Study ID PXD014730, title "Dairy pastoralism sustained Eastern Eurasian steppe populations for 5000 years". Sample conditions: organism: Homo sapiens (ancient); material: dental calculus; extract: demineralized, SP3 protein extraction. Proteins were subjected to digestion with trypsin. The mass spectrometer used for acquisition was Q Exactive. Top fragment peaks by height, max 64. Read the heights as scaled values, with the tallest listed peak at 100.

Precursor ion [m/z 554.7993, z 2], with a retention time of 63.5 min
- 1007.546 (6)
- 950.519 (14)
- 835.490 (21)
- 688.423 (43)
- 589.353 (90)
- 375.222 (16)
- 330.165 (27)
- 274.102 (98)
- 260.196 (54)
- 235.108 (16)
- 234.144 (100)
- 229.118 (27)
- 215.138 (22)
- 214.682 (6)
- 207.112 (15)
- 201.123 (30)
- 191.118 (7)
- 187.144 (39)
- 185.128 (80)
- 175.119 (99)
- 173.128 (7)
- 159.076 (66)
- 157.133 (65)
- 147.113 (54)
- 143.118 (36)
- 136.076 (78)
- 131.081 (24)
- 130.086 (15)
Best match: TGDFVTIDLK (confidence 0.99)
Formula: C50H81N11O17; Mass error: +2.6 ppm; Explained intensity: 57%; Cleavages seen: 8 of 9; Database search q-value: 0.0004; Observed mass: 1107.584 Da; Stretches of unproven order: T6-I7
Fragment annotation:
ion	m/z
b3	274.102
y5	589.353
b2	159.076
y1	147.113
y2	260.196
y6	688.423
internal TI-CO	187.144
internal VT	201.123
internal TID	330.165
internal ID	229.118
a2	131.081
internal TI	215.138
y7	835.490
y3	375.222
y1-NH3	130.086
y8	950.519
internal VT-CO	173.128
y9	1007.546